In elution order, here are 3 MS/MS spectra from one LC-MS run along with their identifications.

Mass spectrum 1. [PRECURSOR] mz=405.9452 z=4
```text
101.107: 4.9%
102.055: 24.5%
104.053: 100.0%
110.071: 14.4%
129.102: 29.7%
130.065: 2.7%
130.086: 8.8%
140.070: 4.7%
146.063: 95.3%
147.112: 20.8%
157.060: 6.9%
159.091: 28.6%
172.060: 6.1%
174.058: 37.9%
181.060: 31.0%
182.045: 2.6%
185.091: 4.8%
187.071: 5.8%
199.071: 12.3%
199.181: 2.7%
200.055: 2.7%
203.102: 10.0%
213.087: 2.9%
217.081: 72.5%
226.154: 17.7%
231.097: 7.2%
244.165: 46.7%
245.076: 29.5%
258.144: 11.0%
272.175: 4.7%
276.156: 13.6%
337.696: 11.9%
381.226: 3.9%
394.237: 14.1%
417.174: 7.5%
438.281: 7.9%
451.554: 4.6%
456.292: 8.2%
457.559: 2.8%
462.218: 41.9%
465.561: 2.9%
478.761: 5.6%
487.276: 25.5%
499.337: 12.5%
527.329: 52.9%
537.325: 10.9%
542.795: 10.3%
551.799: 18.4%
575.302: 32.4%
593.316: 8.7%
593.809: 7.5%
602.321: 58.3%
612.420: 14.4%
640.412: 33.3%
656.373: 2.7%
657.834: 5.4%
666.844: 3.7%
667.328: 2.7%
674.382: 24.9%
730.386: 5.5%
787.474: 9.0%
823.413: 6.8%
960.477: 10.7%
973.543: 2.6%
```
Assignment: (ac)-MDETEWIHRHPK [99%]
Matched intensity: 69%
From protein: Fascin-3 (FSCN3, Q9NQT6)
Location: 1-12
Ion assignments:
```text
101.107: 4.9% immonium K
102.055: 24.5% immonium E
104.053: 100.0% immonium M
110.071: 14.4% immonium H
129.102: 29.7% y(1)-H2O+
130.065: 2.7% ?
130.086: 8.8% y(1)-NH3+
140.070: 4.7% ?
146.063: 95.3% a(1)+
147.112: 20.8% y(1)+
157.060: 6.9% ?
159.091: 28.6% immonium W
172.060: 6.1% ?
174.058: 37.9% b(1)+
181.060: 31.0% ?
182.045: 2.6% ?
185.091: 4.8% ?
187.071: 5.8% ?
199.071: 12.3% ?
199.181: 2.7% ?
200.055: 2.7% ?
203.102: 10.0% ET-CO internal
213.087: 2.9% ET-H2O internal
217.081: 72.5% DE-CO internal
226.154: 17.7% y(2)-H2O+
231.097: 7.2% ET internal
244.165: 46.7% y(2)+
245.076: 29.5% DE internal
258.144: 11.0% ?
272.175: 4.7% ?
276.156: 13.6% ?
337.696: 11.9% y(5)++
381.226: 3.9% y(3)+
394.237: 14.1% y(6)++
417.174: 7.5% TEW internal
438.281: 7.9% ?
451.554: 4.6% ?
456.292: 8.2% ?
457.559: 2.8% ?
462.218: 41.9% ?
465.561: 2.9% ?
478.761: 5.6% y(7)-NH3++
487.276: 25.5% y(7)++
499.337: 12.5% ?
527.329: 52.9% ?
537.325: 10.9% y(4)+
542.795: 10.3% y(8)-H2O++
551.799: 18.4% y(8)++
575.302: 32.4% ?
593.316: 8.7% y(9)-H2O++
593.809: 7.5% y(9)-NH3++
602.321: 58.3% y(9)++
612.420: 14.4% ?
640.412: 33.3% ?
656.373: 2.7% ?
657.834: 5.4% y(10)-H2O++
666.844: 3.7% y(10)++
667.328: 2.7% ?
674.382: 24.9% y(5)+
730.386: 5.5% ?
787.474: 9.0% y(6)+
823.413: 6.8% ?
960.477: 10.7% ?
973.543: 2.6% y(7)+
```

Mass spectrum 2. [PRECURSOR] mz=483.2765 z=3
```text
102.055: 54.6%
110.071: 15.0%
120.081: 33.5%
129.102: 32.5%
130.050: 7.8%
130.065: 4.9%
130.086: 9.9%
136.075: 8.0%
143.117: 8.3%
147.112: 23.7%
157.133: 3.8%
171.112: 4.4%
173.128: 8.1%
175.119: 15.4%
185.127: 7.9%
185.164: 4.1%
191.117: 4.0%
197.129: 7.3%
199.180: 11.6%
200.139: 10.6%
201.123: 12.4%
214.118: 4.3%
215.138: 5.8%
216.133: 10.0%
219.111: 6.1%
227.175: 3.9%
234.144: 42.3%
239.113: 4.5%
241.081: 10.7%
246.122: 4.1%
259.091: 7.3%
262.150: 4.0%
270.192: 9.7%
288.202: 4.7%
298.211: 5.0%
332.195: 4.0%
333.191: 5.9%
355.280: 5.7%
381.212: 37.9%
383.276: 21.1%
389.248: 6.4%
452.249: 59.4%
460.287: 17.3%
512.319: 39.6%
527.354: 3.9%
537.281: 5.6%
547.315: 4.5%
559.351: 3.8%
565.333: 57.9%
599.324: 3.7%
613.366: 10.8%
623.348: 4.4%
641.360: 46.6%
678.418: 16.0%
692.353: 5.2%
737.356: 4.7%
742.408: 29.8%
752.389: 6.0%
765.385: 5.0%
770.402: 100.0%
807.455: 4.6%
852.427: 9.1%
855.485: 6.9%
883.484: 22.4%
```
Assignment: RLLEEEIIAFSK [99%]
Matched intensity: 79%
From protein: Septin-10 (SEPTIN10, Q9P0V9)
Location: 411-422
Ion assignments:
```text
102.055: 54.6% immonium E
110.071: 15.0% ?
120.081: 33.5% immonium F
129.102: 32.5% y(1)-H2O+
130.050: 7.8% ?
130.065: 4.9% ?
130.086: 9.9% y(1)-NH3+
136.075: 8.0% ?
143.117: 8.3% ?
147.112: 23.7% y(1)+
157.133: 3.8% IA-CO internal
171.112: 4.4% ?
173.128: 8.1% ?
175.119: 15.4% ?
185.127: 7.9% IA internal
185.164: 4.1% ?
191.117: 4.0% AF-CO internal
197.129: 7.3% ?
199.180: 11.6% LL-CO internal
200.139: 10.6% ?
201.123: 12.4% ?
214.118: 4.3% ?
215.138: 5.8% ?
216.133: 10.0% y(2)-H2O+
219.111: 6.1% AF internal
227.175: 3.9% LL internal
234.144: 42.3% y(2)+
239.113: 4.5% ?
241.081: 10.7% EE-H2O internal
246.122: 4.1% ?
259.091: 7.3% EE internal
262.150: 4.0% ?
270.192: 9.7% b(2)+
288.202: 4.7% ?
298.211: 5.0% IIA internal
332.195: 4.0% IAF internal
333.191: 5.9% ?
355.280: 5.7% a(3)+
381.212: 37.9% y(3)+
383.276: 21.1% b(3)+
389.248: 6.4% ?
452.249: 59.4% y(4)+
460.287: 17.3% ?
512.319: 39.6% b(4)+
527.354: 3.9% ?
537.281: 5.6% ?
547.315: 4.5% ?
559.351: 3.8% ?
565.333: 57.9% y(5)+
599.324: 3.7% b(10)-NH3++
613.366: 10.8% a(5)+
623.348: 4.4% b(5)-H2O+
641.360: 46.6% b(5)+
678.418: 16.0% y(6)+
692.353: 5.2% ?
737.356: 4.7% ?
742.408: 29.8% a(6)+
752.389: 6.0% b(6)-H2O+
765.385: 5.0% ?
770.402: 100.0% b(6)+
807.455: 4.6% y(7)+
852.427: 9.1% ?
855.485: 6.9% a(7)+
883.484: 22.4% b(7)+
```

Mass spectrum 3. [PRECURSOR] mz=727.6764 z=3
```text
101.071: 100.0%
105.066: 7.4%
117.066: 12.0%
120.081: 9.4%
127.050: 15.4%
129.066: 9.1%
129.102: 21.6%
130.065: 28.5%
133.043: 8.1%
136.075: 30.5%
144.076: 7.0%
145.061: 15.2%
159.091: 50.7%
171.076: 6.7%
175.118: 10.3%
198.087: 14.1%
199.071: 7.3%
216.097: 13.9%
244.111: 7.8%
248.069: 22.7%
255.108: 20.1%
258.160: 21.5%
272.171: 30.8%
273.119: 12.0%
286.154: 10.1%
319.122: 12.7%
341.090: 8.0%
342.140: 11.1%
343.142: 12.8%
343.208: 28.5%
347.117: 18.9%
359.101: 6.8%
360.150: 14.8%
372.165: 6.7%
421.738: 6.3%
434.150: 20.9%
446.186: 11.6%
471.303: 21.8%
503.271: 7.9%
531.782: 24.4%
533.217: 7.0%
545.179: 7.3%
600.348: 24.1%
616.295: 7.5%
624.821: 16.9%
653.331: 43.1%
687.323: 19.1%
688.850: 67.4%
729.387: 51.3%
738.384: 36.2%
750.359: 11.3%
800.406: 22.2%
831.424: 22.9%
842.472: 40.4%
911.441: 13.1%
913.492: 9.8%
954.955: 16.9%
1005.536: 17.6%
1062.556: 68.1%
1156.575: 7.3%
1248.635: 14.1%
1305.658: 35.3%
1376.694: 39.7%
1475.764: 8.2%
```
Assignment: GSQSC(cam)WVAGWGYIEEKAPR [99%]
Matched intensity: 84%
From protein: Acrosin (ACR, P10323)
Location: 173-191
Ion assignments:
```text
101.071: 100.0% immonium Q
105.066: 7.4% ?
117.066: 12.0% a(2)+
120.081: 9.4% ?
127.050: 15.4% b(2)-H2O+
129.066: 9.1% AG internal
129.102: 21.6% ?
130.065: 28.5% ?
133.043: 8.1% immonium C(cam)
136.075: 30.5% immonium Y
144.076: 7.0% ?
145.061: 15.2% b(2)+
159.091: 50.7% immonium W
171.076: 6.7% ?
175.118: 10.3% y(1)+
198.087: 14.1% SQ-H2O internal
199.071: 7.3% ?
216.097: 13.9% SQ internal
244.111: 7.8% ?
248.069: 22.7% SC(cam) internal
255.108: 20.1% b(3)-H2O+
258.160: 21.5% WV-CO internal
272.171: 30.8% y(2)+
273.119: 12.0% b(3)+
286.154: 10.1% WV internal
319.122: 12.7% C(cam)W-CO internal
341.090: 8.0% ?
342.140: 11.1% b(4)-H2O+
343.142: 12.8% ?
343.208: 28.5% y(3)+
347.117: 18.9% C(cam)W internal
359.101: 6.8% ?
360.150: 14.8% b(4)+
372.165: 6.7% AGWG internal
421.738: 6.3% y(7)++
434.150: 20.9% SC(cam)W internal
446.186: 11.6% C(cam)WV internal
471.303: 21.8% y(4)+
503.271: 7.9% y(8)++
531.782: 24.4% y(9)++
533.217: 7.0% SC(cam)WV internal
545.179: 7.3% ?
600.348: 24.1% y(5)+
616.295: 7.5% ?
624.821: 16.9% y(10)++
653.331: 43.1% y(11)++
687.323: 19.1% ?
688.850: 67.4% y(12)++
729.387: 51.3% y(6)+
738.384: 36.2% y(13)++
750.359: 11.3% ?
800.406: 22.2% ?
831.424: 22.9% y(14)++
842.472: 40.4% y(7)+
911.441: 13.1% y(15)++
913.492: 9.8% ?
954.955: 16.9% y(16)++
1005.536: 17.6% y(8)+
1062.556: 68.1% y(9)+
1156.575: 7.3% ?
1248.635: 14.1% y(10)+
1305.658: 35.3% y(11)+
1376.694: 39.7% y(12)+
1475.764: 8.2% y(13)+
```
Further peaks fit a co-eluting peptide: RMEAQALLQDYISTQSAKE, charge 3, m/z 728.03; its peaks: b(6)+ 687.323, y(7)+ 750.359, b(7)+ 800.406, b(8)+ 913.492, b(10)+ 1156.575

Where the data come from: Species sampled: Homo sapiens. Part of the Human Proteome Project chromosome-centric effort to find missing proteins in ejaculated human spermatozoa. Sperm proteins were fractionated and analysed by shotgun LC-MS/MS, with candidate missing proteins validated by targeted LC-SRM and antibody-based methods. Recorded for this sample: material: ejaculated spermatozoa. The protease here was trypsin. Tandem mass spectra were obtained by HCD.